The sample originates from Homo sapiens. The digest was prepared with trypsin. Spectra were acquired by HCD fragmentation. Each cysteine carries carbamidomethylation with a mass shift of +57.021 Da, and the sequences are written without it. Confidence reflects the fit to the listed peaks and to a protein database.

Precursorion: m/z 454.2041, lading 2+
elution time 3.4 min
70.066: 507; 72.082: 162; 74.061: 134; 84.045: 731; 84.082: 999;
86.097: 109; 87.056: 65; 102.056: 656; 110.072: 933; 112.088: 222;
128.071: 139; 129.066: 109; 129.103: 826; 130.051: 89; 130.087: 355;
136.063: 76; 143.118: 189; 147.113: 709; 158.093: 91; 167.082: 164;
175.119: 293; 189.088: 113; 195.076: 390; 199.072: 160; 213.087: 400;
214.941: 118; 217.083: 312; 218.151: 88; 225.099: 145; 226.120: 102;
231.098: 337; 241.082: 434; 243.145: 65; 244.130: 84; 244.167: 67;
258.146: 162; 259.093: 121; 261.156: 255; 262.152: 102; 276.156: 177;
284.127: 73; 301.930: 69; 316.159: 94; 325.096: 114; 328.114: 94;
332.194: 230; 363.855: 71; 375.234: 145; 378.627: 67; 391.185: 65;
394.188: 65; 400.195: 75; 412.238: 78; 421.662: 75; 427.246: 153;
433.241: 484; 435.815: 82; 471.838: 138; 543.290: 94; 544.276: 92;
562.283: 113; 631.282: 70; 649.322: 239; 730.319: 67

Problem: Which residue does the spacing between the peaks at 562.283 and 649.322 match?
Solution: Peak-to-peak difference 87.039; matches serine (S), residue mass 87.032.

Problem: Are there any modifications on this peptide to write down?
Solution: Nope.

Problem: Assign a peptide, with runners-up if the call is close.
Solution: EESETANK 99%

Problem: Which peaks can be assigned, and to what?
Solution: imm(K-NH3) = 84.082, y1-H2O = 129.103, imm(E-H2O) = 84.045, y1 = 147.113, a1 = 102.056, y4 = 433.241, b2-H2O = 241.082, y1-NH3 = 130.087, a2 = 231.098, y2 = 261.156, y6 = 649.322, y3 = 332.194, imm(T) = 74.061, b2 = 259.093, y5 = 562.283, b3-H2O = 328.114, y6-H2O^2 = 316.159, y5-H2O = 544.276, y2-NH3 = 244.130, y2-H2O = 243.145, imm(N) = 87.056

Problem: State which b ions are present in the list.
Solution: b2.

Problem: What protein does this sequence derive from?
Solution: DNA topoisomerase 2-beta (TOP2B, Q02880), residues 35 to 42.